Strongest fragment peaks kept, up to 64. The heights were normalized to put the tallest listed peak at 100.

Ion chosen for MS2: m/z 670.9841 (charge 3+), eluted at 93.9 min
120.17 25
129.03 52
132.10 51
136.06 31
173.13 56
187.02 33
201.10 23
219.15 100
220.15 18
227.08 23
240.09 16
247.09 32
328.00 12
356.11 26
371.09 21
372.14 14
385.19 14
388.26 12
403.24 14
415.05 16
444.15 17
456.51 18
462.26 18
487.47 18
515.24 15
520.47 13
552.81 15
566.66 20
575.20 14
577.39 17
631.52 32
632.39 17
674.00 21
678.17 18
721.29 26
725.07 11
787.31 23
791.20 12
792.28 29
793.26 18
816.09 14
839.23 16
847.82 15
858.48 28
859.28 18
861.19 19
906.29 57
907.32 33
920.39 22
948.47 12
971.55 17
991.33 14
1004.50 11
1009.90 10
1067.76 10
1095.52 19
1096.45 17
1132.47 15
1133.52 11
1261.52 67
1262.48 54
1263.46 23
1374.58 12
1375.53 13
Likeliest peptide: LTYHYLDPEEIECSVSI [confident]
Mods: none
Precursor error: +0.6 ppm
Bonds covered: 10 of 16
Stretches of unproven order: L1-H4, P8-E9, E12-S14
Matched peaks: 132.10 y(1), 219.15 y(2), 515.24 b(4), 678.17 b(5), 791.20 b(6), 906.29 b(7), 1132.47 b(9), 566.66 b(9)++, 1261.52 b(10), 631.52 b(10)++, 1374.58 b(11), 847.82 b(14)++, 201.10 y(2)-H2O, 187.02 a(2), 136.06 imm(Y), 907.32 b(7) isotope, 1133.52 b(9) isotope, 1262.48 b(10) isotope, 1375.53 b(11) isotope

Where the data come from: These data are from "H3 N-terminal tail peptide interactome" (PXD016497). Species sampled: Xenopus laevis. The sample: material: egg extract; extract: biotinylated H3.3 N-terminal tail peptide pull-down, streptavidin beads. For digestion, trypsin was used. MS/MS on Orbitrap Fusion, fragmentation by HCD. Fragment m/z values are accurate only to about 0.5.